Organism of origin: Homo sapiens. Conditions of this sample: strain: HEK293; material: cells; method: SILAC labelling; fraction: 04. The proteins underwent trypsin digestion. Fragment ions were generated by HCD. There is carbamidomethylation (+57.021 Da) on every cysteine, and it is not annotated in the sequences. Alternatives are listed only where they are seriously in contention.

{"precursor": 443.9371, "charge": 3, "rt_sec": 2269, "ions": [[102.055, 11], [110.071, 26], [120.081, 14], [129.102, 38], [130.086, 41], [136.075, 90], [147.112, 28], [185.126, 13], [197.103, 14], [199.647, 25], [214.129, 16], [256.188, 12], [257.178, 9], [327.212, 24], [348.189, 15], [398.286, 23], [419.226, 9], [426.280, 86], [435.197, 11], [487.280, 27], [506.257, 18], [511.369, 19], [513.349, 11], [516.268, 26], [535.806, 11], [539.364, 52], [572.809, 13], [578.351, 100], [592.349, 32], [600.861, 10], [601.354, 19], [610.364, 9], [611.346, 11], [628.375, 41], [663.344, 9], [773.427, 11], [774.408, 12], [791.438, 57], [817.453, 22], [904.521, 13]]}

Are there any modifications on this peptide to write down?
None to report.

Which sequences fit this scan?
GRLVLYDRPLK
Reliability: confident, 99%
Alternatives: none

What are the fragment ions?
y(1) 147.112
y(4) 513.349
y(4)++ 257.178
y(5) 628.375
y(6) 791.438
y(7) 904.521
b(2) 214.129
b(3) 327.212
b(4) 426.280
b(5) 539.364
b(7) 817.453
b(8)++ 487.280
b(9)++ 535.806
b(10)++ 592.349
y(1)-H2O 129.102
y(1)-NH3 130.086
y(5)-H2O 610.364
y(5)-NH3 611.346
y(6)-H2O 773.427
y(6)-NH3 774.408
b(2)-NH3 197.103
a(4) 398.286
a(5) 511.369
int. YDR 435.197
immonium Y 136.075

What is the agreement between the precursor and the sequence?
Since the calculated m/z is 443.9382, the error works out to -2.5 ppm.

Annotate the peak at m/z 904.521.
The signal at m/z 904.521 corresponds to y(7), namely the last 7 residues (LYDRPLK), charge 1+.